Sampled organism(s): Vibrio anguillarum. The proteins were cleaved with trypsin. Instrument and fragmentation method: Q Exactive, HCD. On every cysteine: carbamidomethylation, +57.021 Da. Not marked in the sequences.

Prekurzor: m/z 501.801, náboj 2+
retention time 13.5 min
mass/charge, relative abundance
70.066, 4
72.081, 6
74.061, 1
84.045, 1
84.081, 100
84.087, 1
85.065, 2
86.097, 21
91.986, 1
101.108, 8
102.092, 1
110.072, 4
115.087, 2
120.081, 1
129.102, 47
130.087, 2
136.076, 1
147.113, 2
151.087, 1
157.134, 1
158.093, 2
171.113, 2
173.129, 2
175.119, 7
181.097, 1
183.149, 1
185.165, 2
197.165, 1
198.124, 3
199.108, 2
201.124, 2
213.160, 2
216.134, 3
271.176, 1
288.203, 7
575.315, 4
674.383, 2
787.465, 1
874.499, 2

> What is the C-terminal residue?
Arginine (R).

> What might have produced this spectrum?
* KSLVSAEIR (confidence 0.99)

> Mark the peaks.
72.08 -> immonium V; 84.05 -> immonium E-H2O; 84.08 -> immonium K-NH3; 86.10 -> immonium L/I; 101.11 -> a1; 158.09 -> y1-NH3; 175.12 -> y1; 198.12 -> b2-H2O; 199.11 -> b2-NH3; 216.13 -> b2; 271.18 -> y2-NH3; 288.20 -> y2; 575.32 -> y5; 674.38 -> y6; 787.47 -> y7; 874.50 -> y8

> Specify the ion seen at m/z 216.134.
m/z 216.134 represents b2, namely the first 2 residues (KS), charge 1+.

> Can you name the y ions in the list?
y1, y2, y5, y6, y7 and y8.

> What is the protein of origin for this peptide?
Large ribosomal subunit protein uL15 (rplO, A0A191W6K4), residues 70 to 78.